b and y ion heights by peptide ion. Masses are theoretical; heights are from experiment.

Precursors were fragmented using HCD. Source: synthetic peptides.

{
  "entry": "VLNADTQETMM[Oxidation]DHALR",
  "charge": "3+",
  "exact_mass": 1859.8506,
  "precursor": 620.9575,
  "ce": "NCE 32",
  "moz": [175.119, 213.160, 248.653, 288.203, 327.203, 359.240, 379.684, 398.240, 445.205, 495.728, 496.299, 513.267, 560.250, 611.326, 614.314, 624.279, 674.803, 732.316, 758.361, 767.835, 824.856, 871.416, 881.398, 889.402, 990.450, 1103.504, 1119.492, 1247.551, 1348.598, 1463.625],
  "intensity": [0.50, 1.00, 0.04, 0.31, 0.39, 0.36, 0.05, 0.06, 0.08, 0.19, 0.61, 0.03, 0.16, 0.32, 0.03, 0.12, 0.46, 0.48, 0.28, 0.47, 0.69, 0.04, 0.13, 0.31, 0.55, 0.03, 0.40, 0.18, 0.07, 0.06],
  "assignment": ["y1", "b2", "y4²⁺", "y2", "b3", "y3", "y6²⁺", "b4", "y7²⁺", "y8²⁺", "y4", "b5", "y9²⁺", "y5", "b6", "y10²⁺", "y11²⁺", "y12²⁺", "y6", "y13²⁺", "y14²⁺", "b8", "y15²⁺", "y7", "y8", "b10", "y9", "y10", "y11", "y12"]
}

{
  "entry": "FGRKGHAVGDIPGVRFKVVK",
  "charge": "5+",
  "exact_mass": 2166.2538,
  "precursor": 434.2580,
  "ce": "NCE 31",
  "moz": [147.113, 173.128, 205.097, 228.463, 246.181, 252.142, 285.165, 304.172, 342.190, 342.514, 343.890, 345.250, 361.198, 377.709, 388.761, 427.243, 438.295, 455.754, 466.806, 473.345, 489.293, 513.267, 515.332, 546.315, 569.809, 571.874, 620.413, 657.898, 683.374, 754.411, 932.604, 1025.528],
  "intensity": [0.12, 0.01, 0.01, 0.01, 0.08, 0.01, 0.01, 0.01, 0.06, 0.05, 0.25, 0.01, 0.01, 0.16, 0.01, 0.13, 0.01, 0.06, 0.19, 0.01, 0.01, 1.00, 0.51, 0.01, 0.08, 0.01, 0.01, 0.01, 0.03, 0.01, 0.01, 0.01],
  "assignment": ["y1", "y3²⁺", "b2", "b6³⁺", "y2", "b7³⁺", "b8³⁺", "b9³⁺", "b6²⁺", "b10³⁺", "y9³⁺", "y3", "b3", "b7²⁺", "y6²⁺", "b8²⁺", "y7²⁺", "b9²⁺", "y8²⁺", "y4", "b4", "b10²⁺", "y9²⁺", "b5", "b11²⁺", "y10²⁺", "y5", "y12²⁺", "b6", "b7", "y8", "b10"]
}

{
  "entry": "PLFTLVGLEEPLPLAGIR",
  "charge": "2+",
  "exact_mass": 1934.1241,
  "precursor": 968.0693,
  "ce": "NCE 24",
  "moz": [175.119, 211.144, 358.213, 459.260, 572.344, 626.398, 671.413, 728.434, 836.535, 841.518, 965.578, 970.561, 1094.620, 1099.603, 1207.704, 1264.726, 1363.794],
  "intensity": [0.22, 0.25, 0.16, 0.18, 0.43, 0.29, 0.45, 0.13, 0.67, 0.17, 0.43, 0.29, 0.44, 0.33, 0.16, 1.00, 0.54],
  "assignment": ["y1", "b2", "b3", "b4", "b5", "y6", "b6", "b7", "y8", "b8", "y9", "b9", "y10", "b10", "y11", "y12", "y13"]
}

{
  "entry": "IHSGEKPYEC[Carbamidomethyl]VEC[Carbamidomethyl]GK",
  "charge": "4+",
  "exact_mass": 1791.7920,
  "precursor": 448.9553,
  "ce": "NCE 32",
  "moz": [147.113, 204.134, 251.150, 338.182, 364.165, 456.732, 493.208, 521.254, 524.246, 592.276, 601.269, 652.341, 752.307],
  "intensity": [0.35, 0.54, 0.92, 0.09, 0.86, 0.23, 1.00, 0.36, 0.17, 0.33, 0.23, 0.10, 0.07],
  "assignment": ["y1", "y2", "b2", "b3", "y3", "b8²⁺", "y4", "b9²⁺", "b5", "y5", "b10²⁺", "b6", "y6"]
}

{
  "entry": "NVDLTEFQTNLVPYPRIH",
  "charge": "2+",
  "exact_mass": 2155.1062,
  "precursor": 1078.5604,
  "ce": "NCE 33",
  "moz": [156.077, 214.119, 269.161, 329.146, 425.262, 442.230, 522.315, 543.277, 672.320, 685.378, 782.431, 819.388, 881.499, 947.447, 994.583, 1048.495, 1108.626, 1162.537, 1209.674, 1275.622, 1337.732, 1484.801, 1613.844, 1714.891, 1827.975, 1943.002],
  "intensity": [0.05, 0.19, 0.01, 0.25, 0.01, 0.05, 0.21, 0.05, 0.03, 0.04, 1.00, 0.04, 0.20, 0.02, 0.09, 0.01, 0.13, 0.01, 0.20, 0.04, 0.14, 0.15, 0.07, 0.07, 0.01, 0.01],
  "assignment": ["y1", "b2", "y2", "b3", "y3", "b4", "y4", "b5", "b6", "y5", "y6", "b7", "y7", "b8", "y8", "b9", "y9", "b10", "y10", "b11", "y11", "y12", "y13", "y14", "y15", "y16"]
}

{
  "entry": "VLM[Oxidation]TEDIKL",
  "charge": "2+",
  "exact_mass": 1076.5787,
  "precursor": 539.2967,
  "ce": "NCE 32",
  "moz": [132.102, 213.160, 260.197, 360.195, 373.281, 433.220, 461.243, 488.308, 489.762, 617.350, 705.312, 718.398, 818.396, 865.434, 978.518],
  "intensity": [0.09, 0.44, 0.55, 0.19, 0.33, 0.09, 0.03, 0.12, 0.19, 0.14, 0.10, 0.57, 0.02, 1.00, 0.25],
  "assignment": ["y1", "b2", "y2", "b3", "y3", "y7²⁺", "b4", "y4", "y8²⁺", "y5", "b6", "y6", "b7", "y7", "y8"]
}

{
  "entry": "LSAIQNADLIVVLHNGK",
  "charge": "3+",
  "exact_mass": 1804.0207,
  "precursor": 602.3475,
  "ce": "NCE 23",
  "moz": [201.123, 204.134, 272.160, 318.177, 334.198, 383.732, 385.245, 440.274, 455.236, 513.303, 554.330, 568.320, 589.848, 646.870, 667.389, 710.899, 766.457, 767.441, 802.960, 813.410, 846.476, 879.541, 926.494, 1039.578, 1107.652],
  "intensity": [0.33, 0.01, 0.16, 0.02, 0.02, 0.03, 0.12, 0.02, 0.10, 0.02, 0.03, 0.12, 0.05, 0.33, 0.18, 1.00, 0.17, 0.59, 0.96, 0.03, 0.64, 0.05, 0.08, 0.03, 0.02],
  "assignment": ["b2", "y2", "b3", "y3", "y6²⁺", "y7²⁺", "b4", "y8²⁺", "y4", "b5", "y10²⁺", "y5", "y11²⁺", "y12²⁺", "y6", "y13²⁺", "y7", "y14²⁺", "y15²⁺", "b8", "y16²⁺", "y8", "b9", "b10", "y10"]
}

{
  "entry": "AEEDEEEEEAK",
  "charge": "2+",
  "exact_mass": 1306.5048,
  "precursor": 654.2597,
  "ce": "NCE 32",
  "moz": [147.113, 201.087, 218.150, 330.130, 347.193, 445.157, 476.235, 574.199, 605.278, 703.242, 734.320, 832.284, 863.363, 978.390, 1107.432, 1236.475],
  "intensity": [0.10, 1.00, 0.24, 0.12, 0.15, 0.05, 0.23, 0.03, 0.30, 0.02, 0.35, 0.02, 0.28, 0.59, 0.76, 0.03],
  "assignment": ["y1", "b2", "y2", "b3", "y3", "b4", "y4", "b5", "y5", "b6", "y6", "b7", "y7", "y8", "y9", "y10"]
}

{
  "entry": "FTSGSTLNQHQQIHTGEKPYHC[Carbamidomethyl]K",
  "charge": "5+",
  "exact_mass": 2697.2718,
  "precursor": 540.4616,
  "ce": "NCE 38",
  "moz": [147.113, 249.123, 307.143, 352.663, 444.202, 481.232, 509.742, 560.266, 588.286, 607.266, 628.796, 668.987, 704.318, 706.681, 749.367, 752.366, 788.382, 813.396, 832.413, 881.926, 1002.977, 1018.477, 1119.525],
  "intensity": [0.36, 0.37, 1.00, 0.22, 0.55, 0.07, 0.12, 0.18, 0.22, 0.23, 0.21, 0.18, 0.81, 0.09, 0.21, 0.10, 0.11, 0.25, 0.15, 0.25, 0.12, 0.28, 0.26],
  "assignment": ["y1", "b2", "y2", "y5²⁺", "y3", "y7²⁺", "y8²⁺", "y9²⁺", "y14³⁺", "y4", "y10²⁺", "y16³⁺", "y5", "y17³⁺", "y12²⁺", "b20³⁺", "y20³⁺", "y13²⁺", "y6", "y14²⁺", "y16²⁺", "y8", "y9"]
}

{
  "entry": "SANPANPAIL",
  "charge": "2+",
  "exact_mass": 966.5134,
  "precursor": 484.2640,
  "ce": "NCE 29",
  "moz": [132.102, 159.076, 245.186, 413.276, 441.209, 555.252, 652.305, 723.342, 836.426],
  "intensity": [1.00, 0.14, 0.54, 0.35, 0.18, 0.62, 0.13, 0.54, 0.10],
  "assignment": ["y1", "b2", "y2", "y4", "b5", "b6", "b7", "b8", "b9"]
}

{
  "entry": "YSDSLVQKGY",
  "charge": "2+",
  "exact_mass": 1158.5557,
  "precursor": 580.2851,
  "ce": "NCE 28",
  "moz": [182.081, 239.103, 251.103, 354.208, 366.130, 367.198, 453.162, 495.256, 566.246, 594.325, 707.409, 793.373, 794.441, 909.468, 978.489, 996.500],
  "intensity": [0.75, 0.23, 0.84, 0.05, 0.26, 0.76, 0.18, 0.71, 0.14, 0.91, 0.44, 0.05, 0.46, 0.91, 0.37, 1.00],
  "assignment": ["y1", "y2", "b2", "y6²⁺", "b3", "y3", "b4", "y4", "b5", "y5", "y6", "b7", "y7", "y8", "b9", "y9"]
}

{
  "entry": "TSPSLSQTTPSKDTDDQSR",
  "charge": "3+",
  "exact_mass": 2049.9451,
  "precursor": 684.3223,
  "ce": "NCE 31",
  "moz": [175.119, 189.087, 390.210, 505.237, 574.763, 620.263, 625.286, 675.810, 721.311, 739.840, 783.356, 836.338, 839.898, 883.414, 895.408, 931.940, 938.924, 975.456, 1148.518, 1249.566],
  "intensity": [0.18, 0.41, 0.22, 0.18, 0.31, 0.13, 0.23, 0.45, 0.12, 0.10, 0.61, 0.16, 0.44, 0.70, 0.14, 1.00, 0.18, 0.11, 0.26, 0.09],
  "assignment": ["y1", "b2", "y3", "y4", "y10²⁺", "y5", "y11²⁺", "y12²⁺", "y6", "y13²⁺", "y14²⁺", "y7", "y15²⁺", "y16²⁺", "b17²⁺", "y17²⁺", "b18²⁺", "y18²⁺", "y10", "y11"]
}

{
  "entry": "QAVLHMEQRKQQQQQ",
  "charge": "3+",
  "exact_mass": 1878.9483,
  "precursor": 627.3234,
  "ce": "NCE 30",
  "moz": [147.076, 200.103, 275.135, 299.171, 536.286, 666.328, 734.857, 791.399, 803.418, 840.934, 876.452],
  "intensity": [1.00, 0.19, 0.15, 0.14, 0.20, 0.16, 0.37, 0.31, 0.14, 0.30, 0.15],
  "assignment": ["y1", "b2", "y2", "b3", "y8²⁺", "y10²⁺", "y11²⁺", "y12²⁺", "b13²⁺", "y13²⁺", "y14²⁺"]
}

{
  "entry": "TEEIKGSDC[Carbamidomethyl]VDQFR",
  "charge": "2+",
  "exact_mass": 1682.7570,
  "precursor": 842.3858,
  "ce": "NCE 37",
  "moz": [175.119, 231.098, 360.140, 450.246, 473.224, 565.273, 606.277, 824.372, 939.399, 1026.431, 1083.452, 1211.547],
  "intensity": [0.30, 0.98, 0.97, 0.54, 0.06, 0.08, 0.33, 0.59, 0.13, 0.12, 1.00, 0.63],
  "assignment": ["y1", "b2", "b3", "y3", "b4", "y4", "y10²⁺", "y6", "y7", "y8", "y9", "y10"]
}